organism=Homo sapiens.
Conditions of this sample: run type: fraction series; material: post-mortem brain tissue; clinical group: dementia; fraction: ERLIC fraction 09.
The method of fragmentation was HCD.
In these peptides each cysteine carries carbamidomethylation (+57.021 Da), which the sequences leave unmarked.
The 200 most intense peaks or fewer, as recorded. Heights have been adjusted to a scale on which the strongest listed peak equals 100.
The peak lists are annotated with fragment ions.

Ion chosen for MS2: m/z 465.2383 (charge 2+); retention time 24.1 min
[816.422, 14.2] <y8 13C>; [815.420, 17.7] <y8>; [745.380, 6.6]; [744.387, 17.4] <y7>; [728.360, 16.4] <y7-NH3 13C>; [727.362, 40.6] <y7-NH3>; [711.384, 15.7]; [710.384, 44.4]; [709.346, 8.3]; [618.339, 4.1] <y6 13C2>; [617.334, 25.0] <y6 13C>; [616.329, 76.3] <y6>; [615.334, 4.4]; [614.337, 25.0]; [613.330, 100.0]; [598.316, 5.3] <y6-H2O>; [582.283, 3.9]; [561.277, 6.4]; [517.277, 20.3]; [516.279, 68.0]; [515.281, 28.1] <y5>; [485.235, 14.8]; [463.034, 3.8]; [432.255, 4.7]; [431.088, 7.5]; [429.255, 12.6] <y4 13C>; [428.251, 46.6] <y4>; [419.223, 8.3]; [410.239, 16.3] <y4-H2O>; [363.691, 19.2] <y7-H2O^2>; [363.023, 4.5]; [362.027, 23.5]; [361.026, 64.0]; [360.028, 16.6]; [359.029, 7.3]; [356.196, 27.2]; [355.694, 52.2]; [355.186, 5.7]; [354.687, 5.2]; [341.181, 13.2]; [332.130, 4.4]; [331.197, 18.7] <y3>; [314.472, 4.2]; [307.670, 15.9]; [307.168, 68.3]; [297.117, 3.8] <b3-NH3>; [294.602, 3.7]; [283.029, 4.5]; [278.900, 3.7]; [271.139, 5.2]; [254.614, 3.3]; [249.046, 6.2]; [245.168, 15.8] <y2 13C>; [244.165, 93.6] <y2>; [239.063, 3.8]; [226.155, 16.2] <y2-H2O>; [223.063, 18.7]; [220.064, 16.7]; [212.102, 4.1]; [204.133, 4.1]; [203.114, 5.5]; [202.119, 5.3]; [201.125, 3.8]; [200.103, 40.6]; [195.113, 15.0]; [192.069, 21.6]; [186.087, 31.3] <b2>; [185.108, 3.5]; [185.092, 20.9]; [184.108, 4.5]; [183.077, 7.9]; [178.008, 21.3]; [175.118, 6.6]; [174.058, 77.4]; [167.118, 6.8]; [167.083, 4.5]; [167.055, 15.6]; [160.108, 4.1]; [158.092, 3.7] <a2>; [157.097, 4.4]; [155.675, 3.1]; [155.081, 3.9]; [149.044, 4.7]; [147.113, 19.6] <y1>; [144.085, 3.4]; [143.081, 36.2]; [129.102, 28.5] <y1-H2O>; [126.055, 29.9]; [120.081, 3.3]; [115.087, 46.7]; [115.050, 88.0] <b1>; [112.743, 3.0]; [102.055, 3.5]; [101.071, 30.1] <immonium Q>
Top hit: [Carbamyl]-AAQTSPSPK
Confidence in the match: very strong, 99%
Elemental formula: C38H64N12O15
Theoretical neutral mass: 928.4614 Da
Precursor mass error: +0.7 ppm
Protein: ATP synthase F(1) complex subunit beta, mitochondrial (ATP5F1B, P06576)
Protein positions: 47-55
Protein's organism: Homo sapiens
Observed mass: 928.462 Da
Order not fixed by the main ion series: none